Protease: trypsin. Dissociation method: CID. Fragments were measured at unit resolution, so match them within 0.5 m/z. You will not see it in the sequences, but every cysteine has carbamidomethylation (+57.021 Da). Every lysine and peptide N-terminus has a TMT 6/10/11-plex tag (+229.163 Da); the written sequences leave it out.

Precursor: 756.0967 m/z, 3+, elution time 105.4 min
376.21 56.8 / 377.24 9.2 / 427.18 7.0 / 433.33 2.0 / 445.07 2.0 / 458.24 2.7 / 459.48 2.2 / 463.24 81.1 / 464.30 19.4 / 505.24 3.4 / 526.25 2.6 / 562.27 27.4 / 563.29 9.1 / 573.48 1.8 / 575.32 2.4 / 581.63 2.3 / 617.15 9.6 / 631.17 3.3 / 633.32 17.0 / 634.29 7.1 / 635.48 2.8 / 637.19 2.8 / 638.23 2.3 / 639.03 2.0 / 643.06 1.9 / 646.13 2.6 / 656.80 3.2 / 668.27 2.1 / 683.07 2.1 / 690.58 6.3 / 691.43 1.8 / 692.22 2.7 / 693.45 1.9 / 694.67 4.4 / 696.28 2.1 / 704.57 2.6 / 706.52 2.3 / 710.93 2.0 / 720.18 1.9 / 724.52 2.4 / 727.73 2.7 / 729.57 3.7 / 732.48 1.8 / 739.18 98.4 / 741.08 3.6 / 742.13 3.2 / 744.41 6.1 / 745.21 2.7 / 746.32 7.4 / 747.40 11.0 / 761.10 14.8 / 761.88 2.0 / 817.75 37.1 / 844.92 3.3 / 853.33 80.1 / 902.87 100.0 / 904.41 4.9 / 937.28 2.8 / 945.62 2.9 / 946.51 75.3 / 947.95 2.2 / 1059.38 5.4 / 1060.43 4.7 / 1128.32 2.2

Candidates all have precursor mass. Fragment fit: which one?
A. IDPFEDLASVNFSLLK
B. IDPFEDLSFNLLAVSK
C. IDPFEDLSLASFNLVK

IDPFEDLSFNLLAVSK, choice B.

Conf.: secure
Matched peaks: {"376.21": "y1", "463.24": "y2", "562.27": "y3", "633.32": "y4", "746.32": "y5", "458.24": "b2", "1059.38": "b7", "761.10": "b11(2+)", "817.75": "b12(2+)", "853.33": "b13(2+)", "902.87": "b14(2+)", "377.24": "y1 iso1", "464.30": "y2 iso1", "563.29": "y3 iso1", "634.29": "y4 iso1"}